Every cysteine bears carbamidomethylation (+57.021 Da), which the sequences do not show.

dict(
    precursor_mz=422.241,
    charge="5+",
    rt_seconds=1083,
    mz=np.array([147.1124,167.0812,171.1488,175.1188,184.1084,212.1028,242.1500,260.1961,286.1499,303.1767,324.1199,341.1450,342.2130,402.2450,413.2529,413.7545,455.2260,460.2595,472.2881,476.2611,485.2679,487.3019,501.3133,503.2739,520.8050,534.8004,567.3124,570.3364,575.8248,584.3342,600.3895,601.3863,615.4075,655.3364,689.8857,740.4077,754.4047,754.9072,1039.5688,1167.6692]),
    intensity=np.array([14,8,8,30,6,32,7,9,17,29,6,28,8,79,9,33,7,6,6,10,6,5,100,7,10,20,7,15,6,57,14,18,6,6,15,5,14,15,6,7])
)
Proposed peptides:
  KGGVASGFKHVVPNEVVVQR 99%
Modifications: none
Elemental formula: C94H155N29O26
Calculated monoisotopic mass: 2106.1698 Da
Explained intensity: 74%
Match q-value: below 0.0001
Neutral mass: 2106.169 Da
Order not fixed by the main ion series: K1-V4, S6-H10, P13-N14
Interpreted peaks: 175.1188 (y1), 184.1084 (internal PN-CO), 212.1028 (internal PN), 286.1499 (y2-NH3), 303.1767 (y2), 341.1450 (internal PNE), 342.2130 (b4), 402.2450 (y3), 413.2529 (b5), 460.2595 (b14+++), 476.2611 (b10-H2O++), 485.2679 (b10++), 501.3133 (y4), 503.2739 (b15+++), 534.8004 (b11++), 575.8248 (b12-NH3++), 584.3342 (b12++), 600.3895 (y5), 689.8857 (b14++), 754.4047 (b15++), 754.9072 (b15++ 13C), 1167.6692 (b12)

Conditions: Sample origin: Homo sapiens. The digestion used trypsin. The instrument in this experiment was Q Exactive HF; ions were fragmented by HCD.